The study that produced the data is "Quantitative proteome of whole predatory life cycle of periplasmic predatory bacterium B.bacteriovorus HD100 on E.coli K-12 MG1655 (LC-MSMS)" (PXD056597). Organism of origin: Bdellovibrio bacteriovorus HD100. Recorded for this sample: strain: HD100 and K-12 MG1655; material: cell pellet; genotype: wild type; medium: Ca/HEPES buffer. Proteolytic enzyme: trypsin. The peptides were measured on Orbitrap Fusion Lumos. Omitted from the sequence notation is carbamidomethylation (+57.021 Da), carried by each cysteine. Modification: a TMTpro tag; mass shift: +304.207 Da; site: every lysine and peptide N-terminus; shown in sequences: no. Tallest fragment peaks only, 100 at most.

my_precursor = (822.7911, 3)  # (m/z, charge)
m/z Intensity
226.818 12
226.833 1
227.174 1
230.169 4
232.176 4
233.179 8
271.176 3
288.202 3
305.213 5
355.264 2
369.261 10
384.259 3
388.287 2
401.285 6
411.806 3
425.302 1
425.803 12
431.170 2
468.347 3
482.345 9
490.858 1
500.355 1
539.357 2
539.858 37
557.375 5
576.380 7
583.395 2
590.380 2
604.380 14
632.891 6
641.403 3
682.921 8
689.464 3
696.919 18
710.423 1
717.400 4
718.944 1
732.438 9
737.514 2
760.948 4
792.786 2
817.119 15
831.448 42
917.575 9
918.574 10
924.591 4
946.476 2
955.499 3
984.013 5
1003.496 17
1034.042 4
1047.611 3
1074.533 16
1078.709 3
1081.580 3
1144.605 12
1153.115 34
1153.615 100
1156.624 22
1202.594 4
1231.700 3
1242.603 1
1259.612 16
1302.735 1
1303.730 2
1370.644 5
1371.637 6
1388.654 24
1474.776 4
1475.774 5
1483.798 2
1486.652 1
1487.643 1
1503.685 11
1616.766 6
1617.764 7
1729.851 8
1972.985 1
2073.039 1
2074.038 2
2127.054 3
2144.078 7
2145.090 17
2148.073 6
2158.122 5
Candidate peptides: {"KLLDEGQAGDNCGVLLR": "almost certain"}
Mods: only the fixed ones; Calculated monoisotopic mass: 2465.3557 Da; Precursor error: -1.7 ppm; Cleavages seen: 15 of 16; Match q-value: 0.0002; Source protein: Elongation factor Tu (tuf, Q6MJ00); Residues: 266-282; Measured neutral mass: 2465.351 Da; Stretches of unproven order: L16-R17
Peaks accounted for: 288.202: y2, 401.285: y3, 500.355: y4, 557.375: y5, 717.400: y6, 831.448: y7, 946.476: y8, 1003.496: y9, 1074.533: y10, 1202.594: y11, 1259.612: y12, 1388.654: y13, 1503.685: y14, 1616.766: y15, 1729.851: y16, 737.514: b1, 369.261: b1^2+, 425.803: b2^2+, 482.345: b3^2+, 1078.709: b4, 539.858: b4^2+, 604.380: b5^2+, 632.891: b6^2+, 696.919: b7^2+, 732.438: b8^2+, 760.948: b9^2+, 955.499: b12^2+, 984.013: b13^2+, 271.176: y2-17, 384.259: y3-17, 1370.644: y13-18, 1371.637: y13-17, 1486.652: y14-17, 1081.580: b15-17^2+, 817.119: p-17^3+, 227.174: internal LL, 431.170: internal NCGV, 305.213: tag ion, 1487.643: y14-17 13C, 1617.764: y15 13C